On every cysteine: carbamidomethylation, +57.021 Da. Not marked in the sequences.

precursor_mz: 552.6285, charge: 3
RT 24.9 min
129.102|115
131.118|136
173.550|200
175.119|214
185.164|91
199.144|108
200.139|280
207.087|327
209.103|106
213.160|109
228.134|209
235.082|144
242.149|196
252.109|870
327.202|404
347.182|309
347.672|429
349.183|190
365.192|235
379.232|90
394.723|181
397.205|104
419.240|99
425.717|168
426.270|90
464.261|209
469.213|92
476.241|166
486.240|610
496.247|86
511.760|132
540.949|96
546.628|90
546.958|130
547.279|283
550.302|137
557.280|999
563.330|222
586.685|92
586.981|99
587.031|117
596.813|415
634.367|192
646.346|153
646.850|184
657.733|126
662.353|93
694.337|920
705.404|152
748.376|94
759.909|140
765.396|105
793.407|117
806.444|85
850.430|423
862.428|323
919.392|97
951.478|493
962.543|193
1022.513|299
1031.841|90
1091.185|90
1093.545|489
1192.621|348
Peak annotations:
mz,ion
175.12,y1
349.18,y3
486.24,y4
557.28,y5
694.34,y6
347.67,y6^2+
793.41,y7
397.21,y7^2+
850.43,y8
425.72,y8^2+
951.48,y9
476.24,y9^2+
1022.51,y10
511.76,y10^2+
1093.55,y11
547.28,y11^2+
1192.62,y12
596.81,y12^2+
646.35,y13^2+
759.91,y15^2+
252.11,b2
365.19,b3
464.26,b4
563.33,b5
634.37,b6
705.40,b7
806.44,b8
962.54,b10
550.30,b11^2+
469.21,y4-NH3
235.08,b2-NH3
347.18,b3-H2O
394.72,b8-H2O^2+
546.63,parent-H2O^3+
546.96,parent-NH3^3+
185.16,int LV-CO
199.14,int VV
200.14,int NL-CO
209.10,int HA
213.16,int LV
228.13,int NL
242.15,int VAA
327.20,int NLV
426.27,int NLVV
646.85,y13^2+ 13C
Best hit: HNLVVAATGVHAHSSR, very high
PTMs: none; Precursor error: -0.9 ppm; Intensity explained: 83%; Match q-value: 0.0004; Precursor neutral mass: 1654.864 Da; Residues the ladder does not order: none

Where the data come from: Cleavage enzyme: trypsin. The data come from Orbitrap Fusion.